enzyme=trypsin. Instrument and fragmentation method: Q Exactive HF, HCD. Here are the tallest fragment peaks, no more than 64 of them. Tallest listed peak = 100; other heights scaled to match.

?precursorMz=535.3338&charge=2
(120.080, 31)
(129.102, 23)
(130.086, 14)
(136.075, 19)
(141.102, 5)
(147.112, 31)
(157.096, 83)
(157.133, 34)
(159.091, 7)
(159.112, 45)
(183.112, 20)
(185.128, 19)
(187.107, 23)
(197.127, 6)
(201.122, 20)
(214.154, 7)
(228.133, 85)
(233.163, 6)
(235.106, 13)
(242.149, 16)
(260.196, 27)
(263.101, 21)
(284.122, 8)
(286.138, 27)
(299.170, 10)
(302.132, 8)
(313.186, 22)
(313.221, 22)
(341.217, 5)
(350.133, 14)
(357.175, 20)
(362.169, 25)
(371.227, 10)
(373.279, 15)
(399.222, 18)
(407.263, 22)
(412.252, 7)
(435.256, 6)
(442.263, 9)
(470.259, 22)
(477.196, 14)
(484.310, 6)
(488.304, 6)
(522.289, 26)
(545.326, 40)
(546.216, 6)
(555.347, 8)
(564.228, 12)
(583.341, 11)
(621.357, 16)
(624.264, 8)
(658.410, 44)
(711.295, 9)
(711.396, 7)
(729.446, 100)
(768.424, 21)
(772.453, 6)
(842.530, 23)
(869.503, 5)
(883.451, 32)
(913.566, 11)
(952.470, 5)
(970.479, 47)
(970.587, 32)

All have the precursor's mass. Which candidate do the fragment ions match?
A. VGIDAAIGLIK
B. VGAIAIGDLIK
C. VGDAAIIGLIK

Option B, VGAIAIGDLIK. Count of matched b and y ions: 6 for A, 14 for B and 6 for C.

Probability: 99%
Ion assignments:
129.10 → a2
130.09 → y1-17
147.11 → y1
157.10 → b2
157.13 → internal-AI-28
185.13 → internal-AI
228.13 → b3
242.15 → internal-GAI
260.20 → y2
286.14 → internal-IGD
313.19 → internal-GAIA
313.22 → a4
341.22 → b4
357.18 → internal-AIGD
373.28 → y3
399.22 → internal-IGDL
412.25 → b5
488.30 → y4
545.33 → y5
658.41 → y6
729.45 → y7
842.53 → y8
913.57 → y9
970.59 → y10